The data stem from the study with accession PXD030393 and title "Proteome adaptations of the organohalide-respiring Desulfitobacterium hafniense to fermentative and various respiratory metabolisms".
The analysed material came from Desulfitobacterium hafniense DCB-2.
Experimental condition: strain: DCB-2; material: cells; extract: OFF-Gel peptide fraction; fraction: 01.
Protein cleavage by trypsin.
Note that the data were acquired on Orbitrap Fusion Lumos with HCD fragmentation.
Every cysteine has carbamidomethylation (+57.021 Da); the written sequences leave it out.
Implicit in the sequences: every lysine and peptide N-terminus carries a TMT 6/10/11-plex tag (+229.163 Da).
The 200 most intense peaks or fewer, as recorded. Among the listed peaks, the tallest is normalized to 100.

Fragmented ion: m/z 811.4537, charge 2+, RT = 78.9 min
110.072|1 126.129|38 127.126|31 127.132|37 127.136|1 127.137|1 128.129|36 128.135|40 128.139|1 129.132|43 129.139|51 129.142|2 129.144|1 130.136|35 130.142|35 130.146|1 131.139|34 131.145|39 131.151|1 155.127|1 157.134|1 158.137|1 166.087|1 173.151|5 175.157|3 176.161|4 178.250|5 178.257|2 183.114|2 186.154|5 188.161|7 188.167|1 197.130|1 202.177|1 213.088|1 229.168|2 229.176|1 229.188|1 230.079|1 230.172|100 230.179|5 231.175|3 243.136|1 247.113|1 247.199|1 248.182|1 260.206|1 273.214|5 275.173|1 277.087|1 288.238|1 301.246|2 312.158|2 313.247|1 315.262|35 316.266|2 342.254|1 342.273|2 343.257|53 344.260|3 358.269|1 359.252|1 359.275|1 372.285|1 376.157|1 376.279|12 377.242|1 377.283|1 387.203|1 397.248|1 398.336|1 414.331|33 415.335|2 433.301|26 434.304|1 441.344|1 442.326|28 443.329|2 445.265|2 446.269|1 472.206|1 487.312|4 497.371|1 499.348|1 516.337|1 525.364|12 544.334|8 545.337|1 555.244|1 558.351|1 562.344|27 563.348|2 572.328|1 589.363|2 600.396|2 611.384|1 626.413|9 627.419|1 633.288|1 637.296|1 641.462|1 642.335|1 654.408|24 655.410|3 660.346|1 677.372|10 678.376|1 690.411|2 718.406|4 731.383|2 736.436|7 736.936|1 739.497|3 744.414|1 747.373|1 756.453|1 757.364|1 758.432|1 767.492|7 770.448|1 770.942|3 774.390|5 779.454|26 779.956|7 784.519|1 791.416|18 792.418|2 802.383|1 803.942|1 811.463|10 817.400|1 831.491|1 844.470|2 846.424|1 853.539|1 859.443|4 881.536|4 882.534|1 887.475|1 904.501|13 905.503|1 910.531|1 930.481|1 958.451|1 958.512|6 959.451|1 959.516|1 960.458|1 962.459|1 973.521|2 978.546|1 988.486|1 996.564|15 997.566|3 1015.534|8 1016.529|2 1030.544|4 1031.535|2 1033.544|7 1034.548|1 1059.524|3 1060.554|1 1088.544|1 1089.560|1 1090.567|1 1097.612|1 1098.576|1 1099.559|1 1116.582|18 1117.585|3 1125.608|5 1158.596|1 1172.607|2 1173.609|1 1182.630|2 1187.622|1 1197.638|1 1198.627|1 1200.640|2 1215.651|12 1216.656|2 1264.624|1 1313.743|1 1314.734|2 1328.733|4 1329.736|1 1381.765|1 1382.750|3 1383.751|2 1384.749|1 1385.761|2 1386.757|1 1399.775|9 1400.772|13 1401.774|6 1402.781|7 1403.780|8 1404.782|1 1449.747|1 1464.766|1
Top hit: LVM[Oxidation]EINDEGK
Assignment confidence: very strong, 99%
Mods: oxidation on M3
Molecular formula: C64[13C]8H122N14[15N]2O23S
Theoretical neutral mass: 1620.8799 Da
Intensity explained: 80%
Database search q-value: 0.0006
Source protein: FMN-binding domain protein (Dhaf_3775, B8FRN1)
Protein positions: 59-68
Taxon: Desulfitobacterium hafniense
Neutral mass: 1620.893 Da
Stretches of unproven order: none
Explained peaks: 376.279 y1, 433.301 y2, 562.344 y3, 677.372 y4, 791.416 y5, 904.501 y6, 1033.544 y7, 343.257 b1, 442.326 b2, 589.363 b3, 718.406 b4, 831.491 b5, 1060.554 b7, 358.269 y1-H2O, 359.252 y1-NH3, 544.334 y3-H2O, 660.346 y4-NH3, 774.390 y5-NH3, 387.203 y5-H2O^2+, 887.475 y6-NH3, 1015.534 y7-H2O, 1116.582 y8-CH4SO, 1215.651 y9-CH4SO, 525.364 b3-CH4SO, 654.408 b4-CH4SO, 767.492 b5-CH4SO, 881.536 b6-CH4SO, 996.564 b7-CH4SO, 1125.608 b8-CH4SO, 1182.630 b9-CH4SO, 315.262 a1, 414.331 a2, 690.411 a4, 779.454 precursor-CH4SO^2+, 230.079 internal ND, 243.136 internal EI, 247.113 internal VM[Oxidation], 277.087 internal M[Oxidation]E, 376.157 internal VM[Oxidation]E, 472.206 internal EIND, 230.172 whole tag, 126.129 reporter, 127.126 reporter, 127.132 reporter, 127.136 reporter, 127.137 reporter, 128.129 reporter, 128.135 reporter, 128.139 reporter, 129.132 reporter, 129.139 reporter, 129.142 reporter, 129.144 reporter, 130.136 reporter, 130.142 reporter, 130.146 reporter, 131.139 reporter, 131.145 reporter, 131.151 reporter, 231.175 whole tag 13C, 316.266 a1 13C, 344.260 b1 13C, 377.283 y1 13C, 415.335 a2 13C, 434.304 y2 13C, 443.329 b2 13C, 545.337 y3-H2O 13C, 563.348 y3 13C, 655.410 b4-CH4SO 13C, 678.376 y4 13C, 779.956 precursor-CH4SO^2+ 13C, 792.418 y5 13C, 882.534 b6-CH4SO 13C, 905.503 y6 13C, 997.566 b7-CH4SO 13C, 1016.529 y7-H2O 13C, 1034.548 y7 13C, 1117.585 y8-CH4SO 13C, 1216.656 y9-CH4SO 13C